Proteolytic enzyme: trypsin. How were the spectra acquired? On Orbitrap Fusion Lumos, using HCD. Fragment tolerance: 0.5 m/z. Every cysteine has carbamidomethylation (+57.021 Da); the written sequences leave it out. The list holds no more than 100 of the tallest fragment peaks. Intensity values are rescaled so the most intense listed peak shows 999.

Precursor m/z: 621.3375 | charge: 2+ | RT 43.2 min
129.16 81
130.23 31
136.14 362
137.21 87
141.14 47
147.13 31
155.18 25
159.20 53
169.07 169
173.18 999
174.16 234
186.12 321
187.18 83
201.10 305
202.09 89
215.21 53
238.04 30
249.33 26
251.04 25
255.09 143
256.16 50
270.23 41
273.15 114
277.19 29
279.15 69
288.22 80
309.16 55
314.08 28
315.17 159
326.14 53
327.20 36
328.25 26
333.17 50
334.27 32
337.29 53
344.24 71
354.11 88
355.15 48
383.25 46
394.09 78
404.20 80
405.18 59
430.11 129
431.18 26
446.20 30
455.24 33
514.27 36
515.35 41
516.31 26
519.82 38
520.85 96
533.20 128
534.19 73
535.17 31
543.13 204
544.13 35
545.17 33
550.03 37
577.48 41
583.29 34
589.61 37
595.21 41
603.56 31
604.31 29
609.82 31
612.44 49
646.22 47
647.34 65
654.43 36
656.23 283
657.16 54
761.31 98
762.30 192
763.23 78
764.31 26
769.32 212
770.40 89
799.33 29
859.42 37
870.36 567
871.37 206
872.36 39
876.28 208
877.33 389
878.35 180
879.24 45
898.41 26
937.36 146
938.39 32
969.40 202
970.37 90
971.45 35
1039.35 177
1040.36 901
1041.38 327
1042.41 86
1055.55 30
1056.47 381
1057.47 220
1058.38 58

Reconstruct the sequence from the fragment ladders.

For precursor m/z 621.3375 and charge 2+: neutral mass 1240.660 Da.

y series, reading in from the C-terminus, initial value water plus a proton (19.018):
y? 315.17: +296.15 = a stretch of undetermined residues
y? 430.11: +114.94 = D
y? 543.13: +113.02 = L/I
y? 656.23: +113.10 = L/I
y? 769.32: +113.09 = L/I
y? 870.36: +101.04 = T
y? 969.40: +99.04 = V
y? 1056.47: +87.07 = S
The whole peptide (MH+) lies 185.20 above the last y ion, matching a gap that could be A + N, or G + K/Q

b ladder (N-terminus first), start = proton (1.007):
b2 186.12: +185.11 = a gap that could be A + N, or G + K/Q
b3 273.15: +87.03 = S

That gives (185.11 Da)SVTLLLD(296.15 Da); these steps do not settle the rest. L = Leu or Ile.

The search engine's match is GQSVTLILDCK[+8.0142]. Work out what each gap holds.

185.11 Da is GQ, whose residues add up to 185.080.
296.15 Da is C[+57.0215]K[+8.0142], whose residues add up to 296.140.
Calculated mass 1240.658 Da; observed 1240.660 Da.

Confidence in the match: 0.99
Peaks accounted for: y2 (315.17) | y3 (430.11) | y4 (543.13) | y5 (656.23) | y6 (769.32) | y7 (870.36) | y8 (969.40) | y9 (1056.47) | b2 (186.12) | b3 (273.15) | b2-NH3 (169.07) | b3-H2O (255.09) | b4-H2O (354.11) | y3 M+1 (431.18) | y4 M+1 (544.13) | y5 M+1 (657.16) | y6 M+1 (770.40) | y7 M+1 (871.37) | y8 M+1 (970.37) | y9 M+1 (1057.47)